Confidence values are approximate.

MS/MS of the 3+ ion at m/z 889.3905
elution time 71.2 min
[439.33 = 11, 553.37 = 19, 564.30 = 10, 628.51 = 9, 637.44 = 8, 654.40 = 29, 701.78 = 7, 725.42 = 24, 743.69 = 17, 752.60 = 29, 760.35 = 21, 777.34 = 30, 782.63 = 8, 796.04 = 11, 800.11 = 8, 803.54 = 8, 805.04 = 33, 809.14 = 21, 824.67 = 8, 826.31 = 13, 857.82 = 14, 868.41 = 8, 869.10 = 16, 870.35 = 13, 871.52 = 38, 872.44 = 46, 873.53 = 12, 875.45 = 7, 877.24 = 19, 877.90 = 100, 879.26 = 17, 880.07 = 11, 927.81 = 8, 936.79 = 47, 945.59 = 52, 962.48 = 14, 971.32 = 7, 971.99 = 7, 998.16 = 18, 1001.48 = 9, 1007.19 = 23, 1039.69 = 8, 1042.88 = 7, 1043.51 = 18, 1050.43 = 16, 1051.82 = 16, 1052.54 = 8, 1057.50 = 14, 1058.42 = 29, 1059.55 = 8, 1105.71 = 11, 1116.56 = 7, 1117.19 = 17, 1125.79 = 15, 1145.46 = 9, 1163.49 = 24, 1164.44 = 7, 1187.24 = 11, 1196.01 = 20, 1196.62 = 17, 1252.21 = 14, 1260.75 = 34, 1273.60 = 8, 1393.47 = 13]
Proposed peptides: {"GDMLM(ox)NVDGTLTENTGEFATNYEK": "50%", "GDM(ox)LMNVDGTLTENTGEFATNYEK": "45%"}
Positional isomers that this scan does not fully resolve.
Species: Bacteroides thetaiotaomicron
Peak annotations under the best match: 945.59 (y17 2+), 872.44 (y7), 1260.75 (b23 2+), 805.04 (b15 2+), 777.34 (b7), 752.60 (y13 2+), 1058.42 (y9), 654.40 (y5), 1163.49 (b11), 725.42 (y6), 1007.19 (b19 2+), 760.35 (b7-NH3), 809.14 (y14 2+), 1196.01 (b22 2+), 553.37 (y4), 998.16 (b19-H2O 2+), 1050.43 (b10), 1125.79 (y20 2+), 1057.50 (b20 2+), 962.48 (b18-H2O 2+), 1393.47 (b13), 873.53 (y7 isotope), 1105.71 (b21-H2O 2+), 796.04 (b15-H2O 2+), 1187.24 (b22-H2O 2+), 439.33 (y3), 564.30 (b5), 1145.46 (b11-H2O), 1001.48 (y8), 1059.55 (y9 isotope), 1273.60 (y11), 971.32 (b18 2+), 701.78 (y12 2+), 875.45 (b8-NH3), 1116.56 (y20-H2O 2+), 1164.44 (b11 isotope)

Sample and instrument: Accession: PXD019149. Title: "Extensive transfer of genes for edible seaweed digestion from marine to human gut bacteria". The sample was taken from Bacteroides thetaiotaomicron. Bacteroides thetaiotaomicron strain 3731 was grown on seaweed-derived carrageenan or galactose as the sole carbon source, in triplicate. Soluble, secreted and membrane proteomes were enriched and analysed by LC-MS/MS to find proteins used in seaweed polysaccharide degradation. Cells harvested in mid-exponential phase; soluble proteome by sonication, then SDS-PAGE with 10 gel slices and trypsin digestion; nano-UPLC C18 reversed-phase on LTQ-Orbitrap. Sample conditions: strain: 3731. Digestion of the proteins employed trypsin. The measurements used LTQ Orbitrap Classic as the mass spectrometer and CID for fragmentation. Fragments were measured at unit resolution, so match them within 0.5 m/z.